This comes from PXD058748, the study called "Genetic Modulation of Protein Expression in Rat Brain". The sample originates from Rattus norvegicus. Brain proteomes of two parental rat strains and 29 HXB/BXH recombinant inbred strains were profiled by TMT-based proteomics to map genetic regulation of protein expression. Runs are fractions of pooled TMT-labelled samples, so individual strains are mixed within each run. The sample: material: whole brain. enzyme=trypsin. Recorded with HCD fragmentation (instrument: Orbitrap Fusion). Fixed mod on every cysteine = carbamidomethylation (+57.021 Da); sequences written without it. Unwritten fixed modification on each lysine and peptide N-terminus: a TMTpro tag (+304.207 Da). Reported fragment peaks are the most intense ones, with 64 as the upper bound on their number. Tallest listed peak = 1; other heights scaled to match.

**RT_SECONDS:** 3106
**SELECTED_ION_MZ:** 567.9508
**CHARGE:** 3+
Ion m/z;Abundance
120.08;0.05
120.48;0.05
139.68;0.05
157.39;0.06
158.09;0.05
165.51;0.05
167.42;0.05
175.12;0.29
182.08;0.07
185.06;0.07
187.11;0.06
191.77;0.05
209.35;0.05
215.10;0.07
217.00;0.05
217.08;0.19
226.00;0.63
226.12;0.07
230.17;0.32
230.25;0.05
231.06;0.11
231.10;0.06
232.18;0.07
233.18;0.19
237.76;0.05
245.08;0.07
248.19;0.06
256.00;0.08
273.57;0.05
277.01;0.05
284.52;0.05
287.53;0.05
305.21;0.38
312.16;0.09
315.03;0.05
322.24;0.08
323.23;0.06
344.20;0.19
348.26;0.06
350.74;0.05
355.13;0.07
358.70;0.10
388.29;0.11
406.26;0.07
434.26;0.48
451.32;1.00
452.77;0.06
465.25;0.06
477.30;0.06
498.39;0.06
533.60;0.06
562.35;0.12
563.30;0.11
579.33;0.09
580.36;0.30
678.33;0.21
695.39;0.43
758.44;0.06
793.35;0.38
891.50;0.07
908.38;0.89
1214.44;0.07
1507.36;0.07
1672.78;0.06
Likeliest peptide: EEDDDVDEK, 0.99
Modifications: only the fixed ones; Calculated monoisotopic mass: 1700.8238 Da; Matched intensity: 53%; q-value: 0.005; From protein: 17S U2 SnRNP complex component HTATSF1 (Htatsf1, A6KSQ2); Residues: 685-693; Organism: Rattus norvegicus; Precursor neutral mass: 1700.831 Da; Order not shown by the fragments: none
Matched peaks: 451.32 = y1; 908.38 = b5; 434.26 = b1; 695.39 = y3; 305.21 = intact tag; 793.35 = b4; 580.36 = y2; 678.33 = b3; 217.08 = internal-ED-CO; 562.35 = y2-H2O; 563.30 = b2; 231.06 = internal-DD; 406.26 = a1; 245.08 = internal-ED; 215.10 = internal-DV; 187.11 = internal-DV-CO